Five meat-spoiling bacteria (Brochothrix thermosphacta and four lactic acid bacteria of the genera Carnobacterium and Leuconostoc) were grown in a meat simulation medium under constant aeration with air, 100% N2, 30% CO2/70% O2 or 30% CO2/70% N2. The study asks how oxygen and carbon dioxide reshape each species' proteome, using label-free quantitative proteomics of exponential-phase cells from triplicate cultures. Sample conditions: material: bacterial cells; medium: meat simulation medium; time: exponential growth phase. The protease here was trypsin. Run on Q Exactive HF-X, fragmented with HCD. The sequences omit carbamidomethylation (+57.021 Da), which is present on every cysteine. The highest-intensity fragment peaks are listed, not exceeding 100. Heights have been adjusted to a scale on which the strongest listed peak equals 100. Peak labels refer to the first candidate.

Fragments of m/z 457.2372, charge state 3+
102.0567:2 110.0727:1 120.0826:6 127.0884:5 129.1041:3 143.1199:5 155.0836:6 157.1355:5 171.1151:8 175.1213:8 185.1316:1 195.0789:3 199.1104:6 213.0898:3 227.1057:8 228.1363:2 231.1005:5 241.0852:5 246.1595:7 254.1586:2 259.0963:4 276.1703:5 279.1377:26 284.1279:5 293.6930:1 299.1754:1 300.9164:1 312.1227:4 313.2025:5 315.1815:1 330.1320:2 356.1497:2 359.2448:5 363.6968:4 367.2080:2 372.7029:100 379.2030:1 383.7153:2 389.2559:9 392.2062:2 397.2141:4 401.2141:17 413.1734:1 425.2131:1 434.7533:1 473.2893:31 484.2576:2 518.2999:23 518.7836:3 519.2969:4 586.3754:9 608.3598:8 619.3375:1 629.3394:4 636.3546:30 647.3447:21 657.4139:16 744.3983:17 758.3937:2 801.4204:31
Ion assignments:
y1 +R	175.1213
y5(2+)	315.1815
y6(2+) +H	383.7153
y9(2+) +GNV	518.7836
a1	102.0567
H immonium	110.0727
F immonium	120.0826
Interpretation: EGFGNVHHVAFR
Confidence: 0.90
Could also be: -
Modified residues: none; Chemical formula: C62H88N20O16; Calculated mass: 1368.6687 Da; Mass error: +15.3 ppm; Bond coverage: 4 of 11; Residues the ladder does not order: E1-F3, G4-V6, H8-F11
Probable co-eluting peptide: LGPEEITR (2+, m/z 457.76): b2 171.1151, y2 276.1703, y3 389.2559, b4 397.2141, y4 518.2999, y5 647.3447, y6 744.3983, y7 801.4204